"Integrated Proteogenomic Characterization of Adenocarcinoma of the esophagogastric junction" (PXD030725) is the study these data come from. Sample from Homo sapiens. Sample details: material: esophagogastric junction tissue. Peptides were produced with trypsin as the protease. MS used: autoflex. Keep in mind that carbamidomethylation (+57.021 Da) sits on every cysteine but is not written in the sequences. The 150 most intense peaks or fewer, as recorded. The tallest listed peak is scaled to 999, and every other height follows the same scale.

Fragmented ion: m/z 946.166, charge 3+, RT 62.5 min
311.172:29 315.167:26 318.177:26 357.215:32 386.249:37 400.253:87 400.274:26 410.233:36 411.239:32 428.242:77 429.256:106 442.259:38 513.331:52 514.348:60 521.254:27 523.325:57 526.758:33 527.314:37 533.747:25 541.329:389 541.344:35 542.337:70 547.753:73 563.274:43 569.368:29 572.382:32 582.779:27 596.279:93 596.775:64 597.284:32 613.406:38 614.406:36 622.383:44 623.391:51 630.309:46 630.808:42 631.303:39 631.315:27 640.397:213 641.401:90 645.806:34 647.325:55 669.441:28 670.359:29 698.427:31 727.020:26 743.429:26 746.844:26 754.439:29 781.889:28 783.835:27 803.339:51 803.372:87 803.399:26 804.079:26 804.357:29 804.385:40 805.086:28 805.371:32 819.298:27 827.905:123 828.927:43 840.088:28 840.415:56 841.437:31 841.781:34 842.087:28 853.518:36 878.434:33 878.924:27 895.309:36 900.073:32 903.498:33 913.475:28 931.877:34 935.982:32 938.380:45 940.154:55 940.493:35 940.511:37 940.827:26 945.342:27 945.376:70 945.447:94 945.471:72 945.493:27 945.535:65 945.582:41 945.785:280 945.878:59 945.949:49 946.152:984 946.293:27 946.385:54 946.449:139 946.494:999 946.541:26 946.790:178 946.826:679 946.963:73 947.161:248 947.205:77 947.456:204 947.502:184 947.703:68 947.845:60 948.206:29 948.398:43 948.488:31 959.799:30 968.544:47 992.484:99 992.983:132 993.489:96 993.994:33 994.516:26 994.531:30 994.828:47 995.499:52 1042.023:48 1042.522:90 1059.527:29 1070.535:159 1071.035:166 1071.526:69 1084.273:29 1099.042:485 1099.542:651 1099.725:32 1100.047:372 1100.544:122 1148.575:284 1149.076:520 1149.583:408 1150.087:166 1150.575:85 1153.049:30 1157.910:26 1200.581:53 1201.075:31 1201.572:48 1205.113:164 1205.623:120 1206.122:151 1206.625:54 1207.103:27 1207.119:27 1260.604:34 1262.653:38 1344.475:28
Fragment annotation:
803.372 → y7
630.309 → y11^2
827.905 → y15^2
878.434 → y16^2
992.484 → y18^2
1042.023 → y19^2
1070.535 → y20^2
1099.042 → y21^2
1148.575 → y22^2
1205.113 → y23^2
315.167 → b4
428.242 → b5
541.329 → b6
640.397 → b7
754.439 → b9
853.518 → b10
968.544 → b11
410.233 → b5-H2O
523.325 → b6-H2O
622.383 → b7-H2O
400.253 → a5
940.154 → precursor-H2O^3
542.337 → b6 13C
630.808 → y11^2 13C
631.315 → y11^2 13C2
641.401 → b7 13C
940.493 → precursor-H2O^3 13C
940.827 → precursor-H2O^3 13C2
992.983 → y18^2 13C
993.489 → y18^2 13C2
993.994 → y18^2 13C3
1042.522 → y19^2 13C
1071.035 → y20^2 13C
1099.542 → y21^2 13C
1100.047 → y21^2 13C2
1100.544 → y21^2 13C3
1149.076 → y22^2 13C
1149.583 → y22^2 13C2
1150.087 → y22^2 13C3
1205.623 → y23^2 13C
1206.122 → y23^2 13C2
1206.625 → y23^2 13C3
Best candidate: VGASLIVGGVDLTGPQLYGVHPHGSYSR
ID confidence: fairly high, 90%
Mods: none; Chemical formula: C127H198N36O38; Monoisotopic mass: 2835.4668 Da; Share of listed intensity explained: 43%; Bond coverage: 12 of 27; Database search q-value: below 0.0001; Source protein: Proteasome subunit beta type-10 (PSMB10, P40306); Location: 133-160; Taxon: Homo sapiens; Peptide ends: one end was not made by the enzyme